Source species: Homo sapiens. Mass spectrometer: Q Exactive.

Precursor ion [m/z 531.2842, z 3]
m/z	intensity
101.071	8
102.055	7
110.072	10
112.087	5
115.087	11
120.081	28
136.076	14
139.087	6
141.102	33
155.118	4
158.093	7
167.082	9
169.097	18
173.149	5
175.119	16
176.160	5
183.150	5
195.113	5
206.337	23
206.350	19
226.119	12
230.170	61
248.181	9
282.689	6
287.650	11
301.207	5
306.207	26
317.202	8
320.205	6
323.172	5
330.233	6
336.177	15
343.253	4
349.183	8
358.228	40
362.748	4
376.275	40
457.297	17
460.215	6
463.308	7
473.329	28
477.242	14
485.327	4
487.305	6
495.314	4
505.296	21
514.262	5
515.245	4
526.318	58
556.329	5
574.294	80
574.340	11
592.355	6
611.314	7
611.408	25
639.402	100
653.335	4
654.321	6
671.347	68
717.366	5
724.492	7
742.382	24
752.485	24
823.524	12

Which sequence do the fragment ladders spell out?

The precursor at m/z 531.2842 with charge 3+ has a neutral mass of 1590.831 Da.

The y series goes from the C-terminus, and its starting value is water plus a proton (19.018):
y1 175.119: +156.101 = R
y3 349.183: +174.064 = perhaps S + S
y4 477.242: +128.059 = Q
y5 574.294: +97.052 = P
y6 671.347: +97.053 = P
y7 742.382: +71.035 = A
The whole peptide (MH+) lies 849.46 above the last y ion, matching a gap (residues unknown)

For the b series, read from the N-terminus and start from a proton (1.007):
b1 358.228: +357.221 = Q with the terminal +229.16
b2 457.297: +99.069 = V

The complement of y 742.382 lies 393.17 from b 457.297: a gap (residues unknown)

Partial sequence: (+229.16)-QV[393.17]APPQ[174.064]R.

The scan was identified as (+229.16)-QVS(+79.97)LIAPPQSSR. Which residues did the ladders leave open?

393.17 = S(+79.97)LI (calculated 393.166)
174.064 = SS (calculated 174.064)
Total: 1590.833 Da calculated, 1590.831 Da from the precursor.

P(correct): 0.99
Matched peaks:
| m/z | ion |
|---|---|
| 101.071 | immonium Q |
| 112.087 | immonium R-NH3 |
| 141.102 | int. AP-CO |
| 158.093 | y1-NH3+ |
| 169.097 | int. AP |
| 175.119 | y1+ |
| 195.113 | int. PP |
| 226.119 | int. PQ |
| 230.170 | whole tag |
| 287.650 | y5++ |
| 323.172 | int. PPQ |
| 330.233 | a1+ |
| 336.177 | y6++ |
| 349.183 | y3+ |
| 358.228 | b1+ |
| 457.297 | b2+ |
| 460.215 | y4-NH3+ |
| 477.242 | y4+ |
| 526.318 | b3-H3PO4+ |
| 574.294 | y5+ |
| 639.402 | b4-H3PO4+ |
| 653.335 | y6-H2O+ |
| 654.321 | y6-NH3+ |
| 671.347 | y6+ |
| 742.382 | y7+ |
| 752.485 | b5-H3PO4+ |
| 823.524 | b6-H3PO4+ |